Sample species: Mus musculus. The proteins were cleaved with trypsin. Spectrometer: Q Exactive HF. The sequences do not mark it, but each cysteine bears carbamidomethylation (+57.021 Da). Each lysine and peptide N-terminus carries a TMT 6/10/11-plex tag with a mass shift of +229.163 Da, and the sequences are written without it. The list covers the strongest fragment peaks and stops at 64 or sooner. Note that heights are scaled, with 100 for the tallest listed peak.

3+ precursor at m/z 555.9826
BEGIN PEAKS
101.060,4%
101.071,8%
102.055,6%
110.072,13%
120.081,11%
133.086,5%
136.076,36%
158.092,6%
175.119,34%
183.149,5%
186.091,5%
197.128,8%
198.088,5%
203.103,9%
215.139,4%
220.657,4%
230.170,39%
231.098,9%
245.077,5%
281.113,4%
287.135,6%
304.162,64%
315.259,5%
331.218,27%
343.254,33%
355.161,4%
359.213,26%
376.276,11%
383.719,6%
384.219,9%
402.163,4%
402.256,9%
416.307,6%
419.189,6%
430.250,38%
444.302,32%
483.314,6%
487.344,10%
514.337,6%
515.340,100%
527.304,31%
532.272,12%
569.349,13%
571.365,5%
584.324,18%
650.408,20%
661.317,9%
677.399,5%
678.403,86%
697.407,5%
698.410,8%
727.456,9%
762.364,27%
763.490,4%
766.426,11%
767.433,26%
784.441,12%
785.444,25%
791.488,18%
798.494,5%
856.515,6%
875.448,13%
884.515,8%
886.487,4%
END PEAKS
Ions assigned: b3 = 515.340, b4 = 678.403, y2 = 304.162, intact tag = 230.170, Y immonium = 136.076, y1 = 175.119, b2 = 444.302, y6 = 762.364, b1 = 331.218, a4 = 650.408, b5 = 791.488, y7 = 875.448, y4 = 532.272, a3 = 487.344, int. TE-CO = 203.103, y5 = 661.317, int. TE = 231.098, int. IT-H2O = 197.128, y2-NH3 = 287.135, y3 = 419.189, y1-NH3 = 158.092, E immonium = 102.055, a2 = 416.307, int. DE = 245.077, a5 = 763.490, y3-NH3 = 402.163, int. IT = 215.139
Interpretation: TLAYIITELDER [0.99]
Modifications: only the fixed ones
Molecular formula: C72[13C]4H125N16[15N]O24
Intensity explained: 59%
Bond coverage: 11 of 11
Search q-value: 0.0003
Protein: V-type proton ATPase subunit D (Atp6v1d, P57746)
Protein positions: 183-194
Organism: Mus musculus
Neutral mass: 1664.926 Da
Order not shown by the fragments: none